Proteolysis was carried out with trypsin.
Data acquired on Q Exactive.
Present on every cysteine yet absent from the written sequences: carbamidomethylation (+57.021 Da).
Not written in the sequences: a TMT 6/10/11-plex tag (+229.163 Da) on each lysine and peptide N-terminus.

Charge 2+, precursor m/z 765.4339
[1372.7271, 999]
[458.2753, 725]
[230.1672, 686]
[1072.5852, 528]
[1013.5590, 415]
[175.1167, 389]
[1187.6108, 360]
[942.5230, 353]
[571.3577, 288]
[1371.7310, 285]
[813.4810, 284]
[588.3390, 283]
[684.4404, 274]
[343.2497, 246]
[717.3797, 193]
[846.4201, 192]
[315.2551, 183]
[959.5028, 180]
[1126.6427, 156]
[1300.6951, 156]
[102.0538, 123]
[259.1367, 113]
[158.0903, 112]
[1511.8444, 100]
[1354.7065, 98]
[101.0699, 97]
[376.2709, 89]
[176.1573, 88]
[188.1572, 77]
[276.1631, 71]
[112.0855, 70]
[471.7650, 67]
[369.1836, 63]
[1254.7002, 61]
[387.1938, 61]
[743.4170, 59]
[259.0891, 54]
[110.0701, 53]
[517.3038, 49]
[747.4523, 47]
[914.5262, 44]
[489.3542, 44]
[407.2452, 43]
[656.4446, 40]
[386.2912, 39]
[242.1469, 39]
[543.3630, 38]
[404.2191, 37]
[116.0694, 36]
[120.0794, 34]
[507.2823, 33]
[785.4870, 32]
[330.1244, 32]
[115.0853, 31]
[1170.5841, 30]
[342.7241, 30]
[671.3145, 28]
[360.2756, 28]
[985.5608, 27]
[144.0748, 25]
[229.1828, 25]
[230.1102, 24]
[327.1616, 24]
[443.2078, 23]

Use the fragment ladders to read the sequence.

The uncharged mass of the precursor at m/z 765.4339 (2+) is 1528.853 Da.

Reading from the C-terminal end, the y series starts at water plus a proton (19.018):
y1 175.1167: +156.0989 = R
y2 276.1631: +101.0464 = T
y3 404.2191: +128.0560 = Q
y4 517.3038: +113.0847 = L/I
y5 588.3390: +71.0352 = A
y6 717.3797: +129.0407 = E
y7 846.4201: +129.0404 = E
y8 959.5028: +113.0827 = L/I
y9 1072.5852: +113.0824 = L/I
y10 1187.6108: +115.0256 = D
Beyond the last y ion, up to the whole peptide (MH+): 342.25 = L/I with the terminal +229.16

b ladder (N-terminus first), start = proton (1.007):
b1 343.2497: +342.2424 = L/I with the terminal +229.16
b2 458.2753: +115.0256 = D
b3 571.3577: +113.0824 = L/I
b4 684.4404: +113.0827 = L/I
b5 813.4810: +129.0406 = E
b6 942.5230: +129.0420 = E
b7 1013.5590: +71.0360 = A
b8 1126.6427: +113.0837 = L/I
b9 1254.7002: +128.0575 = Q
Gap from the last b ion to MH+ - H2O: 257.15 = possibly R + T (order not shown)

The matched sequence, LDLIEEALQTR, has a theoretical mass of 1528.866 Da. The masses do not tell L from I, so that choice is not read from the ladders.

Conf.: 0.99
Assigned peaks:
y(1)+ 175.12
y(2)+ 276.16
y(3)+ 404.22
y(4)+ 517.30
y(5)+ 588.34
y(6)+ 717.38
y(7)+ 846.42
y(8)+ 959.50
y(9)+ 1072.59
y(10)+ 1187.61
b(1)+ 343.25
b(2)+ 458.28
b(3)+ 571.36
b(4)+ 684.44
b(5)+ 813.48
b(6)+ 942.52
b(7)+ 1013.56
b(8)+ 1126.64
b(9)+ 1254.70
y(1)-NH3+ 158.09
y(2)-NH3+ 259.14
y(3)-NH3+ 387.19
y(10)-NH3+ 1170.58
a(1)+ 315.26
a(3)+ 543.36
a(4)+ 656.44
a(5)+ 785.49
a(6)+ 914.53
a(7)+ 985.56
QT internal 230.11
LQ internal 242.15
EE internal 259.09
EEA internal 330.12
IEEA internal 443.21
Q immonium 101.07
E immonium 102.05
R-NH3 immonium 112.09
intact tag 230.17